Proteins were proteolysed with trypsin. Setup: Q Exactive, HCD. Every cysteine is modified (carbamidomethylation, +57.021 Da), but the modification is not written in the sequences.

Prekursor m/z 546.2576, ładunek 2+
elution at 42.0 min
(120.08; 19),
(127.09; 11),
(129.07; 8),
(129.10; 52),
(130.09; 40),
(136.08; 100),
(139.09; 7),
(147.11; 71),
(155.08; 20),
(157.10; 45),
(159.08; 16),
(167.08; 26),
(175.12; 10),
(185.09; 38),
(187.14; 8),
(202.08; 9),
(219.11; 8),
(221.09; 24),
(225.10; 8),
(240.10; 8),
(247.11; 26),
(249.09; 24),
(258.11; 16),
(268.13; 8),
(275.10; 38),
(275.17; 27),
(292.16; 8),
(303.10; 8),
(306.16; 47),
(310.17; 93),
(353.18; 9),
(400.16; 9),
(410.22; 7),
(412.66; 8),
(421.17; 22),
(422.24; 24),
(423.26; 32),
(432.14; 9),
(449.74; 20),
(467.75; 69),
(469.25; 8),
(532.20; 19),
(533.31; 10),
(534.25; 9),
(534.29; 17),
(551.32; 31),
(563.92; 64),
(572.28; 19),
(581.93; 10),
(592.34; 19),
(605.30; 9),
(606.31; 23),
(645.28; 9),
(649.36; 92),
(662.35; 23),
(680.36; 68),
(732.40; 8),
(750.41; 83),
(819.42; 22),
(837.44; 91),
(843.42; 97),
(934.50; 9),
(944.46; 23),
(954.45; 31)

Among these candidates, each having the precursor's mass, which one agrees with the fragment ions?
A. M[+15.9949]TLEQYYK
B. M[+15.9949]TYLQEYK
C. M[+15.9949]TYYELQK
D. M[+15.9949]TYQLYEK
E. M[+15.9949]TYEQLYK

E fits best.

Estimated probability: 99%
Fragment annotation: 136.08 = imm(Y) | 843.42 = y6 | 310.17 = y2 | 147.11 = y1 | 680.36 = y5 | 129.10 = y1-H2O | 130.09 = y1-NH3 | 185.09 = b2-CH4SO | 423.26 = y3 | 551.32 = y4 | 249.09 = b2 | 221.09 = a2 | 944.46 = y7 | 662.35 = y5-H2O | 421.17 = YEQ internal | 534.29 = y4-NH3 | 533.31 = y4-H2O | 534.25 = YEQL internal | 292.16 = y2-H2O